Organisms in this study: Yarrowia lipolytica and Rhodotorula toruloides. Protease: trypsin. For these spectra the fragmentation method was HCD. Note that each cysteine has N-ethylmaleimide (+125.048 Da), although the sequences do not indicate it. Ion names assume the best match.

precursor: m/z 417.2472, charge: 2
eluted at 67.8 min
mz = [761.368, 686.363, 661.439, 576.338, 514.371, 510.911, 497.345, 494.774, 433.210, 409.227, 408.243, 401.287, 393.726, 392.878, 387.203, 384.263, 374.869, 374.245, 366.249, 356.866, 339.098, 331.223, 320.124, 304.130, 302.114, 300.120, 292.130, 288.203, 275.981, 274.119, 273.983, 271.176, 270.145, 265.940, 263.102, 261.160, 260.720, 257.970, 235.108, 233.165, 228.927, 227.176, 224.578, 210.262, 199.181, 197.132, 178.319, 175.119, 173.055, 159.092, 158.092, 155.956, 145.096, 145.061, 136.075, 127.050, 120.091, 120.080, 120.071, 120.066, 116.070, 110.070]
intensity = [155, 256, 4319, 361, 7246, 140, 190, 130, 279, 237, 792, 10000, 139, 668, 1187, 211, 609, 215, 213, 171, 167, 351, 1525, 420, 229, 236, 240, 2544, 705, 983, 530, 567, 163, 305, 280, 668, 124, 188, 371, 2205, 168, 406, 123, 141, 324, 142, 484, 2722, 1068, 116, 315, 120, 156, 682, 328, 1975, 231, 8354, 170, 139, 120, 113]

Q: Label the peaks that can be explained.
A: 175.119 [y1+]; 288.203 [y2+]; 401.287 [y3+]; 514.371 [y4+]; 661.439 [y5+]; 331.223 [y5++]; 173.055 [b2+]; 320.124 [b3+]; 433.210 [b4+]; 158.092 [y1-NH3+]; 271.176 [y2-NH3+]; 384.263 [y3-NH3+]; 497.345 [y4-NH3+]; 302.114 [b3-H2O+]; 145.061 [a2+]; 292.130 [a3+]; 408.243 [p-H2O++]; 199.181 [internal-LL-CO]; 227.176 [internal-LL]; 233.165 [internal-FL-CO]; 235.108 [internal-DF-CO]; 261.160 [internal-FL]; 263.102 [internal-DF]; 374.245 [internal-FLL]; 120.080 [F immonium]

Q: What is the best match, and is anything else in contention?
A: GDFLLLR 98%

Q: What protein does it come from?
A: Eukaryotic translation initiation factor 3 subunit B (PRT1, A0A0K3CEB3, Rhodotorula toruloides), residues 505 to 511; number of other genes with the same peptide: 1.

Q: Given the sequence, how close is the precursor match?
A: By calculation the m/z is 417.2476, which means an error of -1.0 ppm.

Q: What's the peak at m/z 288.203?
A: m/z: 288.203 | Ion: y2+ | Description: the last 2 residues (LR), charge 1+

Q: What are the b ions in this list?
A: b2, b3 and b4.